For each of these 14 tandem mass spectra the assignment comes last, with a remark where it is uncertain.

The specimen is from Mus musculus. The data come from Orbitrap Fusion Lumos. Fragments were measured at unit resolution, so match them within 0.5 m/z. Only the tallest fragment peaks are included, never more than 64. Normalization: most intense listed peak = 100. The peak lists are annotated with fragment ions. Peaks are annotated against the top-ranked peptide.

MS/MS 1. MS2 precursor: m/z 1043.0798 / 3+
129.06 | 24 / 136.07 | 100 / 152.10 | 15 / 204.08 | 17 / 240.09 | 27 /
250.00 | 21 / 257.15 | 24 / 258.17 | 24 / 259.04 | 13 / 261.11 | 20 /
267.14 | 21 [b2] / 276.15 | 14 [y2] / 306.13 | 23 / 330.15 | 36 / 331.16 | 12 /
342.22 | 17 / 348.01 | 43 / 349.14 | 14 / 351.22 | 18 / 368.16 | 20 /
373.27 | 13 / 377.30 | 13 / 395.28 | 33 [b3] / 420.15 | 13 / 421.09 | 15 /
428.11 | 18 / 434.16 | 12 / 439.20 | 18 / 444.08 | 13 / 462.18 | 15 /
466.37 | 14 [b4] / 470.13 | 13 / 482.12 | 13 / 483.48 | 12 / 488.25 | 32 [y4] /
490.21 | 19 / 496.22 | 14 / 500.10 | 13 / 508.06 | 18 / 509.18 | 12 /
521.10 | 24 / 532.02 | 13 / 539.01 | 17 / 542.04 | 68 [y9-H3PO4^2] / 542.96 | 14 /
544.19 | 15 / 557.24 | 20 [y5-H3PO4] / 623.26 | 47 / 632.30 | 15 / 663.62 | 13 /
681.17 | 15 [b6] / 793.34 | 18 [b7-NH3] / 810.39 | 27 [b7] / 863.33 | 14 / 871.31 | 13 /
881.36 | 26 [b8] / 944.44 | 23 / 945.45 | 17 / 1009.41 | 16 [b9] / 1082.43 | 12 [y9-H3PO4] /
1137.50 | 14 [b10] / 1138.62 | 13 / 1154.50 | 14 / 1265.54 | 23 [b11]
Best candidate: EHQASQEAQQQQQQQGLS(+79.97)DQDS(+79.97)PDEK - near certain, 99%
Modifications: phosphorylation on S18 and phosphorylation on S22
Precursor mass error: -0.8 ppm
Order not fixed by the main ion series: E1-H2, S5-Q6, Q12-S22, P23-D24, E25-K26

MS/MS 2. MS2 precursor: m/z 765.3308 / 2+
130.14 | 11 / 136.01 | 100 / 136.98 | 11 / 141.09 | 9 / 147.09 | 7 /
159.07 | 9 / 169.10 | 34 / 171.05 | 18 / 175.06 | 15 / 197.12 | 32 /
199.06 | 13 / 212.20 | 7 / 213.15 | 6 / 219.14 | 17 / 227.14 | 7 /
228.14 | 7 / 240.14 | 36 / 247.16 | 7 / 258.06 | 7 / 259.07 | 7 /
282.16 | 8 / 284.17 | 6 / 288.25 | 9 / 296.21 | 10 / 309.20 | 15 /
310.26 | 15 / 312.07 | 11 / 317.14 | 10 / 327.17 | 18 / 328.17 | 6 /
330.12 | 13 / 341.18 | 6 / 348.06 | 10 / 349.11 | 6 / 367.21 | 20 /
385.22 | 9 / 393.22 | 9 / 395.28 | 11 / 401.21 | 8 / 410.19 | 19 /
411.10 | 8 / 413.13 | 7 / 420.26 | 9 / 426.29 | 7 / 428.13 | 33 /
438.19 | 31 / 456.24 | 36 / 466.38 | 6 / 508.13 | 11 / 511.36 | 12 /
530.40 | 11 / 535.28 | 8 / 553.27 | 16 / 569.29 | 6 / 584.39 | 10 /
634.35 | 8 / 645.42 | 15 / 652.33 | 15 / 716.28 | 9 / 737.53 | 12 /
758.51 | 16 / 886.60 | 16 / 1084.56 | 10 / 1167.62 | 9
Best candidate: no confident match

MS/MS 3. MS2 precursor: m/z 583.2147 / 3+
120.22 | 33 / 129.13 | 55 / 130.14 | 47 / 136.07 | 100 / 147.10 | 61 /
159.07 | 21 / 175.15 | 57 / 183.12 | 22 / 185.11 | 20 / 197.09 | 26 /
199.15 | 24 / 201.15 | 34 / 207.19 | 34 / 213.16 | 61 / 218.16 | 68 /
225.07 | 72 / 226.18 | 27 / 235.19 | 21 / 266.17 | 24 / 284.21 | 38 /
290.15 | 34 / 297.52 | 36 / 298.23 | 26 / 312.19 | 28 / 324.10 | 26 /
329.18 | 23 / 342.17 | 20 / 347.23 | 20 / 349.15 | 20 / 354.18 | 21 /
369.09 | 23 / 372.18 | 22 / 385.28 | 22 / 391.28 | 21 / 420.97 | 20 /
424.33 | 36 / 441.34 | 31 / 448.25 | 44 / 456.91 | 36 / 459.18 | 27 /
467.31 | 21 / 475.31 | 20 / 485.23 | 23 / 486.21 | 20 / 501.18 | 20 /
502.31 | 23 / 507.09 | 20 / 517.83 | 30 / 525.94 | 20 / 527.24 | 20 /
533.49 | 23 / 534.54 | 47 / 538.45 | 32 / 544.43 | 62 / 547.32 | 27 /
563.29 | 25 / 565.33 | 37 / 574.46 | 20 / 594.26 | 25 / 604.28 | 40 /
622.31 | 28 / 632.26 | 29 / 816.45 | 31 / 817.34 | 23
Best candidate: none found

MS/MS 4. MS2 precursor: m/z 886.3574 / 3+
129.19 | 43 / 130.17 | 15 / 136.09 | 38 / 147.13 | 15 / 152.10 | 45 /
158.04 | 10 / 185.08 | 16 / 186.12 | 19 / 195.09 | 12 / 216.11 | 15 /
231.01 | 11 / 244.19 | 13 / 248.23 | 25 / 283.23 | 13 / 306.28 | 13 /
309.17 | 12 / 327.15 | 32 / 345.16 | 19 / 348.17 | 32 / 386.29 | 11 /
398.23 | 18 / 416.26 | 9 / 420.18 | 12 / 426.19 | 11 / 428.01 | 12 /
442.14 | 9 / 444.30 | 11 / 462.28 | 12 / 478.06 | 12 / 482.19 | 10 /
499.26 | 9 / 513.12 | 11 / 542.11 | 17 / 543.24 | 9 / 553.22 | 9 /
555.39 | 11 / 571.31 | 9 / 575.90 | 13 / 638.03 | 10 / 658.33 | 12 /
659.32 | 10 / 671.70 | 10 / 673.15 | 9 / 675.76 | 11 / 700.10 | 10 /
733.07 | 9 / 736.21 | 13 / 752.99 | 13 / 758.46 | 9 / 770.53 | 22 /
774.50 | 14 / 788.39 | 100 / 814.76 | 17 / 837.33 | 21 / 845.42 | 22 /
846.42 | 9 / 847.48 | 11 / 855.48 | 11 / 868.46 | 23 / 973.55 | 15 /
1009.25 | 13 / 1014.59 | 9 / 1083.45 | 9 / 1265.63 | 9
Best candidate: none found

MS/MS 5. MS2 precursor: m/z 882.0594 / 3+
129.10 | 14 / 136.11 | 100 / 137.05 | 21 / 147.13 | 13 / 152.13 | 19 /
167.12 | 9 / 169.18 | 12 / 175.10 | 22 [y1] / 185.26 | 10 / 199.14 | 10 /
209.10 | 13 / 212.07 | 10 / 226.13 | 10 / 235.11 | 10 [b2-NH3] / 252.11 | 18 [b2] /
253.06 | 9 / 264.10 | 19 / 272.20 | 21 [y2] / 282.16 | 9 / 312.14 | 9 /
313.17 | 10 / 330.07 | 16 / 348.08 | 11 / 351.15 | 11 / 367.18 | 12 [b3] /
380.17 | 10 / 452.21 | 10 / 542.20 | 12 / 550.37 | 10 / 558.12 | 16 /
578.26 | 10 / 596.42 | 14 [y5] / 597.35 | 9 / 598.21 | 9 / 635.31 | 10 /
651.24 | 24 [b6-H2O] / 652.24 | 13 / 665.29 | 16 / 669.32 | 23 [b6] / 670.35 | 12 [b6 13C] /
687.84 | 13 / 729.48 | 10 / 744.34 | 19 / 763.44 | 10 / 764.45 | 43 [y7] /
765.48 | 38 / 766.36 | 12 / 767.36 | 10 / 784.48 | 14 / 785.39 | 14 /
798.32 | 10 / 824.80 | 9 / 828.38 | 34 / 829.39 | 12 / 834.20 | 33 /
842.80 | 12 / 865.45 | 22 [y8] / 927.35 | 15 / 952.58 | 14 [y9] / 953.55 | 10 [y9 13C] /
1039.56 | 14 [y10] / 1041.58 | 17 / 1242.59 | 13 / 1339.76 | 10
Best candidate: NHDSSQPTT(+79.97)PSQSSASSTPAPNLPR - toss-up, 45%; or NHDSSQPTTPSQSS(+79.97)ASSTPAPNLPR - long shot, 15%; or NHDSSQPT(+79.97)TPSQSSASSTPAPNLPR - long shot, 10%; or NHDSSQPTTPS(+79.97)QSSASSTPAPNLPR - long shot, 10%; or other - long shot, 20%
Same sequence; the site is what is uncertain.

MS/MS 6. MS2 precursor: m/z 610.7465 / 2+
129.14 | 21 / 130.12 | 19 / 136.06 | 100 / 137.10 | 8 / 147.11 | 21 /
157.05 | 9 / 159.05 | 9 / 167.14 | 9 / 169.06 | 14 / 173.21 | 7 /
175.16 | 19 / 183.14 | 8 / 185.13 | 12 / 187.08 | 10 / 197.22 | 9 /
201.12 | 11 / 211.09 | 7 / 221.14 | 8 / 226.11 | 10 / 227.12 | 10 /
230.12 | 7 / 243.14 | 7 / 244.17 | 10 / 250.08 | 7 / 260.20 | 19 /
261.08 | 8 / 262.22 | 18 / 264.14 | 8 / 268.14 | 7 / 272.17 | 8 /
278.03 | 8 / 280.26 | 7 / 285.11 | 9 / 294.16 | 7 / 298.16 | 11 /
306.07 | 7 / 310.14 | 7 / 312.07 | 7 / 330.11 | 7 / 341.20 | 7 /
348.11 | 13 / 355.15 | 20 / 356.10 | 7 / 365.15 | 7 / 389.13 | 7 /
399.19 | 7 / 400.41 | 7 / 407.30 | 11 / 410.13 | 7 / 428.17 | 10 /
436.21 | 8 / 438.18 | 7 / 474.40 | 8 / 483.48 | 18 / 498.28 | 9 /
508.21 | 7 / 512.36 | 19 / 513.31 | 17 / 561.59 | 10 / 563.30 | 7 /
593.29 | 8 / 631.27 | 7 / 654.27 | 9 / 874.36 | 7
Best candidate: no confident match

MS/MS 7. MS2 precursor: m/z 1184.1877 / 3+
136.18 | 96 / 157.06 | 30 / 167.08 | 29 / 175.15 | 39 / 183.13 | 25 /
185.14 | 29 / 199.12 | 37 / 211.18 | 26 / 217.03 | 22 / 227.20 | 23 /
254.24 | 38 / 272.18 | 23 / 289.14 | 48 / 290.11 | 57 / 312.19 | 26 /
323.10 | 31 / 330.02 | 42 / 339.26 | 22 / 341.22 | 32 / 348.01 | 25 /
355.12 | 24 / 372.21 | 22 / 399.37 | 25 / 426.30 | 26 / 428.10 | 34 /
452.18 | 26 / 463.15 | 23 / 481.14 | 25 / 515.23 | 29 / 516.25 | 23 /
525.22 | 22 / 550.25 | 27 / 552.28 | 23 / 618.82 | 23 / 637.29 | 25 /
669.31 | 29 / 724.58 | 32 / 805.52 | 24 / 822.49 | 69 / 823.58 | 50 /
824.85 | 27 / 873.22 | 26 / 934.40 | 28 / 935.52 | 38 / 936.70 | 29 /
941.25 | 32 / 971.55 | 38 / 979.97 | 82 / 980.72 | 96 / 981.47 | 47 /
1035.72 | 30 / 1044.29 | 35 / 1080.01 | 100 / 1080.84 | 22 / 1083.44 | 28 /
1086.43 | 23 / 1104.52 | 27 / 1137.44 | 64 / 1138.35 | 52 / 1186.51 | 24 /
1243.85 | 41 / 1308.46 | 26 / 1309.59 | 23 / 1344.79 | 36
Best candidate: unassigned

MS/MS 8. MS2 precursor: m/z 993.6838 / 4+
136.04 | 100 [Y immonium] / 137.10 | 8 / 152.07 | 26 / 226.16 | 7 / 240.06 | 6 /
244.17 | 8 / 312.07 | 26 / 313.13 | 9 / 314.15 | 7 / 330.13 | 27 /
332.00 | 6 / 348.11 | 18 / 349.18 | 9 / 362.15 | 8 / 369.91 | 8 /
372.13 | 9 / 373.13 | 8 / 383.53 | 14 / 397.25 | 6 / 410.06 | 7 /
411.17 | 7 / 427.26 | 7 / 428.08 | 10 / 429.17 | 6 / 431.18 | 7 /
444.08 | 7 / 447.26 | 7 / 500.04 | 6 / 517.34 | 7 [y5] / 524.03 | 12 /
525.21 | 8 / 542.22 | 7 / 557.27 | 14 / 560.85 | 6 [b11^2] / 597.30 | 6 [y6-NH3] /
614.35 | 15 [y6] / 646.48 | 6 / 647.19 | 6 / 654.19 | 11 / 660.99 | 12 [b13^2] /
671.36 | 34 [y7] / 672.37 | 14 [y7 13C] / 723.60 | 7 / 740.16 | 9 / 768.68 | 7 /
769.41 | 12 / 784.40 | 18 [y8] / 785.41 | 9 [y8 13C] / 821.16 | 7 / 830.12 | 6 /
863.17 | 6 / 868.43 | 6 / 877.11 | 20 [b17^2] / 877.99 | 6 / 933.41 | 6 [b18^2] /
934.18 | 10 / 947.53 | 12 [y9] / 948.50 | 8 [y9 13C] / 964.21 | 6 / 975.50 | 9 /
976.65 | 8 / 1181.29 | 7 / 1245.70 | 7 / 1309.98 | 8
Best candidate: RRPGTVVPGEAAETDSELSAS(+79.97)S(+79.97)S(+79.97)EEELYLGPSGPTR - long shot, 30%; or RRPGTVVPGEAAETDSELS(+79.97)AS(+79.97)SS(+79.97)EEELYLGPSGPTR - long shot, 20%; or RRPGTVVPGEAAETDSELS(+79.97)AS(+79.97)S(+79.97)SEEELYLGPSGPTR - long shot, 15%; or RRPGTVVPGEAAETDSELS(+79.97)ASS(+79.97)S(+79.97)EEELYLGPSGPTR - long shot, 15%; or other - long shot, 20%
Same sequence; the site is what is uncertain.

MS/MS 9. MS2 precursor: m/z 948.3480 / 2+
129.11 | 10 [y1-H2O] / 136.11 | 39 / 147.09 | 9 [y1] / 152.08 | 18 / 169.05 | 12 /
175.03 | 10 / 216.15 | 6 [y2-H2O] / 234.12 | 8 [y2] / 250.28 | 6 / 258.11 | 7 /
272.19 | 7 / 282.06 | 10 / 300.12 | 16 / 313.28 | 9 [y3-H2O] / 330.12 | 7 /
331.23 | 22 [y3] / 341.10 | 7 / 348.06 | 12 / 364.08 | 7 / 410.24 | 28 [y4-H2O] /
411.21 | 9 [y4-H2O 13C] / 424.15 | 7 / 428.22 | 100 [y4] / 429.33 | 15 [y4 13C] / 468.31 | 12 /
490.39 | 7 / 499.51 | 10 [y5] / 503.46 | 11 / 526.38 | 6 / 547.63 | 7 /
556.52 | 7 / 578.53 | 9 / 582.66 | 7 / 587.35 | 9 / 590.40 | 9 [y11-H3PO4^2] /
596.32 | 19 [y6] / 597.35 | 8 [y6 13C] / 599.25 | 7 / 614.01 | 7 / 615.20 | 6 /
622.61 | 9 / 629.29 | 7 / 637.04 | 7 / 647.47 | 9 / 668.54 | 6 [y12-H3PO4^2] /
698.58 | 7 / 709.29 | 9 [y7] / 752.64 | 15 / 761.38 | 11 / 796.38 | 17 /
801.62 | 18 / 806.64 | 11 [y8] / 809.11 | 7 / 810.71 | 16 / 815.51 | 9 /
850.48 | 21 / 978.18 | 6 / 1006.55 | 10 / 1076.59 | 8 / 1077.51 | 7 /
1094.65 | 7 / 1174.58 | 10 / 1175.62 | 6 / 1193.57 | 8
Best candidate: S(+79.97)QS(+79.97)RS(+79.97)HS(+79.97)PLPAPPSK - near certain, 99%
Modifications: phosphorylation on S1, phosphorylation on S3, phosphorylation on S5 and phosphorylation on S7
Precursor mass error: -0.2 ppm
Order not fixed by the main ion series: S1-S7

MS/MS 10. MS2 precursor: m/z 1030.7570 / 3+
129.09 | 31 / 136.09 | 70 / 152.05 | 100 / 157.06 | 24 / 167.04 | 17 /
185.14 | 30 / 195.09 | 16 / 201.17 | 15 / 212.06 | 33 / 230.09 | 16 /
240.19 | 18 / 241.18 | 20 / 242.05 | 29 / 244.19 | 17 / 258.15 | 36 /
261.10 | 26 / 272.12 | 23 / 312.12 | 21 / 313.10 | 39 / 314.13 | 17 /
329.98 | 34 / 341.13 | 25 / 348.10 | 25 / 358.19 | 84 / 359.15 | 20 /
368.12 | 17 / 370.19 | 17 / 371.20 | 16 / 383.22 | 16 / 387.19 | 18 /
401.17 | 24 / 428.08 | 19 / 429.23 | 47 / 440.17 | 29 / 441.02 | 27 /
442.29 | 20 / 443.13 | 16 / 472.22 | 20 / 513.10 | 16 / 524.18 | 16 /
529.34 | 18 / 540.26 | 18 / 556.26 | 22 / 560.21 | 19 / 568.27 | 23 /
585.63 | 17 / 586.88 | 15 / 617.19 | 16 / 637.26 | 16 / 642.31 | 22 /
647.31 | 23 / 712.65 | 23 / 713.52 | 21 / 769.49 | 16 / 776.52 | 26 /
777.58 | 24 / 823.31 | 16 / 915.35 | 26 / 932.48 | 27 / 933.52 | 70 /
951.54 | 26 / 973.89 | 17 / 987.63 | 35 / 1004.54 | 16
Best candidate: unknown

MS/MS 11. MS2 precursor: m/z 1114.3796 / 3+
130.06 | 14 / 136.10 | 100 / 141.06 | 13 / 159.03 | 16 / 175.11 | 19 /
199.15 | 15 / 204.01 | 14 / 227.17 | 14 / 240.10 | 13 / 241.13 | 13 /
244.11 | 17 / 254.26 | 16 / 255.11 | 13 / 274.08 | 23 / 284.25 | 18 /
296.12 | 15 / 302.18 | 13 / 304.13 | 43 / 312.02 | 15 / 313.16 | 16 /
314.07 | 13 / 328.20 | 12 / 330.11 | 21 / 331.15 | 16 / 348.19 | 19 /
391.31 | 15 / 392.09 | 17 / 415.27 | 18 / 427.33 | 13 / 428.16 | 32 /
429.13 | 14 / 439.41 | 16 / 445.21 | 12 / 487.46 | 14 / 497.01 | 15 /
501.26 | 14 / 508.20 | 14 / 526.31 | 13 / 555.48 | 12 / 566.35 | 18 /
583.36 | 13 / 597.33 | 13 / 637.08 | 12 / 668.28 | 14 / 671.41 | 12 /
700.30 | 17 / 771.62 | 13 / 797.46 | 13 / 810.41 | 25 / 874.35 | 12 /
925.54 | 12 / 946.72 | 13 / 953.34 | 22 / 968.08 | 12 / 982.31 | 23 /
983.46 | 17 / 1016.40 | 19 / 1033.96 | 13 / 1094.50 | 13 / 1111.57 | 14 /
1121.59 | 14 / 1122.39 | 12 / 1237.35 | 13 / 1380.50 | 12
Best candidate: no peptide assigned

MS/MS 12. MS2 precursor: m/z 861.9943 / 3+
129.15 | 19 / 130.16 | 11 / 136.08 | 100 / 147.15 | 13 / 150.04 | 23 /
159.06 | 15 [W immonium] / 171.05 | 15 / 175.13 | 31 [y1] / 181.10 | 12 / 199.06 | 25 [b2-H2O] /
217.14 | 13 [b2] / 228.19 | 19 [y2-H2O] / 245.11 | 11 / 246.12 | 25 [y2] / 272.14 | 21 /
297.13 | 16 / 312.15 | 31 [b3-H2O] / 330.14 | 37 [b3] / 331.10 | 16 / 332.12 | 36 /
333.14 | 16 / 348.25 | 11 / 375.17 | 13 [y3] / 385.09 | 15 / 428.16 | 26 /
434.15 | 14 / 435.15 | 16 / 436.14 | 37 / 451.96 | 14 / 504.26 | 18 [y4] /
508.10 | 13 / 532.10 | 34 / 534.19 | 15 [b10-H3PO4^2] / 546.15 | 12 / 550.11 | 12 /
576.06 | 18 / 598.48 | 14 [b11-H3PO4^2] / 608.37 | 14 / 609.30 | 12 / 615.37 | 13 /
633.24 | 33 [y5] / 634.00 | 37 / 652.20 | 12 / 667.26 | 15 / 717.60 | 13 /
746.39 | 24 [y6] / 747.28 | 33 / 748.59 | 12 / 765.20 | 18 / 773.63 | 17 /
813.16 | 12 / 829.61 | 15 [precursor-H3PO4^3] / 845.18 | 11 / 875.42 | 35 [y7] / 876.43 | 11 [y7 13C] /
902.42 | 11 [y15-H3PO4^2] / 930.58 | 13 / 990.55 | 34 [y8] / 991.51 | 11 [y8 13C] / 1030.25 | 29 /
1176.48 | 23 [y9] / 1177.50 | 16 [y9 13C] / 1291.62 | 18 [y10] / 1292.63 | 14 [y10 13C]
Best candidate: ESLGS(+79.97)EEES(+79.97)GKDWDELEEEAR - likely, 70%; or ES(+79.97)LGSEEES(+79.97)GKDWDELEEEAR - long shot, 30%
Same sequence; the site is what is uncertain.

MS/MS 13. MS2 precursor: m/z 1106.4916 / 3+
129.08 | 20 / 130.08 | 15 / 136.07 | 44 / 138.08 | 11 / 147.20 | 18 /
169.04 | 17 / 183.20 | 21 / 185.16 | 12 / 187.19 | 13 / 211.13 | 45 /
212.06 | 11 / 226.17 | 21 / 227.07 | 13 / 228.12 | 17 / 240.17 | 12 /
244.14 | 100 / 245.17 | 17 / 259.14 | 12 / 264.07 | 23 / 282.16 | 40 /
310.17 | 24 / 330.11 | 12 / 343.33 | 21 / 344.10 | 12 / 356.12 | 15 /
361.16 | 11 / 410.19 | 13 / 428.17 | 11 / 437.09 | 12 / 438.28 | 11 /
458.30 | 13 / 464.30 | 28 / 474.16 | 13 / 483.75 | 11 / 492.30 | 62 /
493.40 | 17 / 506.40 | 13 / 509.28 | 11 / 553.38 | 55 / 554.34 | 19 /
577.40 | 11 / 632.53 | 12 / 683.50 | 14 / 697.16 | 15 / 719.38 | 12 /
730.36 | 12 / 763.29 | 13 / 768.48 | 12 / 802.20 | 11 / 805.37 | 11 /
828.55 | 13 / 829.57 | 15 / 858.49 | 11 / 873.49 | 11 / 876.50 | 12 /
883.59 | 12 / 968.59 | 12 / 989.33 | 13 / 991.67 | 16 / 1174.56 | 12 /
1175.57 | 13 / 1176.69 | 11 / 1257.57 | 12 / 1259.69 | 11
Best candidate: unassigned

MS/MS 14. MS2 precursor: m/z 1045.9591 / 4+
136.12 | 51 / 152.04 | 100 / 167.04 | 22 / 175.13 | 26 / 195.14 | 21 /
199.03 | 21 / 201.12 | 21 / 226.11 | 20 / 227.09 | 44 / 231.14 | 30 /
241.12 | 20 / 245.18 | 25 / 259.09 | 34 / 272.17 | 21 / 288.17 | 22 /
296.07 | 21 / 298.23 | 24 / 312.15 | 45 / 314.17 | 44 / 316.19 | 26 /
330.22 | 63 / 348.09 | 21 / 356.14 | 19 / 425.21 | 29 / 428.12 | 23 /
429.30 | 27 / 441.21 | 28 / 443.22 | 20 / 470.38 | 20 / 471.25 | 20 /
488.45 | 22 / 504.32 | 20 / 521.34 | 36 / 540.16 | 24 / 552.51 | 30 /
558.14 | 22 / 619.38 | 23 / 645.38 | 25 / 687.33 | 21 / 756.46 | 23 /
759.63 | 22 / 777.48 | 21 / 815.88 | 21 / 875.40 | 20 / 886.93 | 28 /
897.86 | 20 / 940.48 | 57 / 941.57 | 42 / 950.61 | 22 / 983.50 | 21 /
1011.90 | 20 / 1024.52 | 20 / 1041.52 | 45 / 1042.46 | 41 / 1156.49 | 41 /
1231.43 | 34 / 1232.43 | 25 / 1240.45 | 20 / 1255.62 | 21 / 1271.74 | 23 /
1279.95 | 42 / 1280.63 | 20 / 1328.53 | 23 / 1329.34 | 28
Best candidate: no confident match